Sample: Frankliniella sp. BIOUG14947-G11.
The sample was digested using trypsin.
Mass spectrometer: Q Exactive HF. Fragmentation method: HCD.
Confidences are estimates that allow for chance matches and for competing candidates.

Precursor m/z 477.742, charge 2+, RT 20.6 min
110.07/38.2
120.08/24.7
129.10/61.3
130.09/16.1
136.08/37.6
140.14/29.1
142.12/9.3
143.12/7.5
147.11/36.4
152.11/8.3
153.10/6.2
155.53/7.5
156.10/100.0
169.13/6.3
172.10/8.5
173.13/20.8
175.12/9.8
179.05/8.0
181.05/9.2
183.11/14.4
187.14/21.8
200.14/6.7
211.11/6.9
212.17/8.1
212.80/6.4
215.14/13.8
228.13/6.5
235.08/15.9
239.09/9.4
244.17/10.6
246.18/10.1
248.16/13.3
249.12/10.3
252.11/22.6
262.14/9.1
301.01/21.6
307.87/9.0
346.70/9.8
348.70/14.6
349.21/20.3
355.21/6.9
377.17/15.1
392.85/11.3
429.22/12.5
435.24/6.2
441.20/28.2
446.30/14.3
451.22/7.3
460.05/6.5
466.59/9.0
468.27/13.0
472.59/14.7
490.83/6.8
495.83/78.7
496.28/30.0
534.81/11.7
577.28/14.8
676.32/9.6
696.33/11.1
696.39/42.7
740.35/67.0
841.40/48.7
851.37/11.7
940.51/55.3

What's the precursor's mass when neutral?
First m/z − 1.00728, then × 2: 953.469 Da.

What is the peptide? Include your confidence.
  LTYK(+72.02)DDK (90%)

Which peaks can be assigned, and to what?
147.11 y1 | 262.14 y2 | 377.17 y3 | 577.28 y4 | 740.35 y5 | 841.40 y6 | 215.14 b2 | 129.10 y1-H2O | 130.09 y1-NH3 | 676.32 b5-NH3 | 187.14 a2 | 136.08 Imm-Y